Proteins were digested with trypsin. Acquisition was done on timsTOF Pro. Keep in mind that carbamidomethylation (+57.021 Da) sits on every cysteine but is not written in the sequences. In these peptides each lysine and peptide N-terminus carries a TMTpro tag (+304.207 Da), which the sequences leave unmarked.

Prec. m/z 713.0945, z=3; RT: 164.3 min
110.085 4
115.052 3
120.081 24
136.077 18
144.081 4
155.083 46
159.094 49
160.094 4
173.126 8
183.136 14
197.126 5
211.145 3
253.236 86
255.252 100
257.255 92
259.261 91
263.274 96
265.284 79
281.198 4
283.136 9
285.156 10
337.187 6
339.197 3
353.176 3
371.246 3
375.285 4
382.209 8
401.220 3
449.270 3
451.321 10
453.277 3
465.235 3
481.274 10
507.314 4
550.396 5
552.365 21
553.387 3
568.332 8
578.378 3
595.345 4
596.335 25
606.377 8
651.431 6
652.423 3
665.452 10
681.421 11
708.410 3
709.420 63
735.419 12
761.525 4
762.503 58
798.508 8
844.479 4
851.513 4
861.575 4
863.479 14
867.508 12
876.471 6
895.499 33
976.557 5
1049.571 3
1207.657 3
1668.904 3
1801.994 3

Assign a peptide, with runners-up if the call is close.
SGFLWPGLNVPLTK (firm, 99%)

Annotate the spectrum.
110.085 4 n/a
115.052 3 n/a
120.081 24 immonium F
136.077 18 n/a
144.081 4 n/a
155.083 46 n/a
159.094 49 immonium W
160.094 4 n/a
173.126 8 n/a
183.136 14 n/a
197.126 5 n/a
211.145 3 n/a
253.236 86 n/a
255.252 100 n/a
257.255 92 n/a
259.261 91 n/a
263.274 96 n/a
265.284 79 n/a
281.198 4 n/a
283.136 9 n/a
285.156 10 int. GLN
337.187 6 n/a
339.197 3 n/a
353.176 3 n/a
371.246 3 n/a
375.285 4 n/a
382.209 8 int. PGLN
401.220 3 n/a
449.270 3 b2
451.321 10 y1
453.277 3 n/a
465.235 3 n/a
481.274 10 int. PGLNV
507.314 4 n/a
550.396 5 n/a
552.365 21 y2
553.387 3 n/a
568.332 8 n/a
578.378 3 n/a
595.345 4 n/a
596.335 25 b3
606.377 8 n/a
651.431 6 n/a
652.423 3 n/a
665.452 10 y3
681.421 11 a4
708.410 3 n/a
709.420 63 b4
735.419 12 n/a
761.525 4 n/a
762.503 58 y4
798.508 8 n/a
844.479 4 n/a
851.513 4 n/a
861.575 4 y5
863.479 14 n/a
867.508 12 a5
876.471 6 n/a
895.499 33 b5
976.557 5 n/a
1049.571 3 b7
1207.657 3 n/a
1668.904 3 n/a
1801.994 3 n/a

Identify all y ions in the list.
y1, y2, y3, y4 and y5.

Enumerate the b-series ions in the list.
b2, b3, b4, b5 and b7.